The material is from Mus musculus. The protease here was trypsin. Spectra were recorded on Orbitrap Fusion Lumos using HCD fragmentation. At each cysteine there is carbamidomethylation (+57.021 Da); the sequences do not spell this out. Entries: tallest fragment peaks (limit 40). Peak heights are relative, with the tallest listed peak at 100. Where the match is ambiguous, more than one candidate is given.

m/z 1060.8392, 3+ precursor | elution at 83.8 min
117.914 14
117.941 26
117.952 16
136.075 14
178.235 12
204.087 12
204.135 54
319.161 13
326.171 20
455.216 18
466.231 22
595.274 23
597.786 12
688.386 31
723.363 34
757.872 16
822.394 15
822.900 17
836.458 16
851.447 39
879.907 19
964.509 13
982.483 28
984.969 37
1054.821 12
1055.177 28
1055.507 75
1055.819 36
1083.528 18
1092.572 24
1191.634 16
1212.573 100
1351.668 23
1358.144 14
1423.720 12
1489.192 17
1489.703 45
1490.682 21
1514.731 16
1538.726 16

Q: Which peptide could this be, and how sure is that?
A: RGFEVVYMTEPIDEYCVQQLKEFDGK
Reliability: almost certain, 99%
Other candidates: none found

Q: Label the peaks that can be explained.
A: [(204.135, "y2"), (319.161, "y3"), (466.231, "y4"), (595.274, "y5"), (723.363, "y6"), (836.458, "y7"), (964.509, "y8"), (1092.572, "y9"), (1191.634, "y10"), (1351.668, "y11"), (1514.731, "y12"), (757.872, "y12++"), (822.394, "y13++"), (879.907, "y14++"), (984.969, "y16++"), (688.386, "b6"), (851.447, "b7"), (982.483, "b8"), (1083.528, "b9"), (1212.573, "b10"), (1358.144, "b22++"), (1489.192, "b24++"), (597.786, "b10-H2O++"), (1055.177, "prec-NH3+++"), (326.171, "int PID"), (455.216, "int EPID"), (136.075, "Imm-Y"), (822.900, "y13++ isotope"), (1055.507, "prec-NH3+++ isotope"), (1489.703, "b24++ isotope")]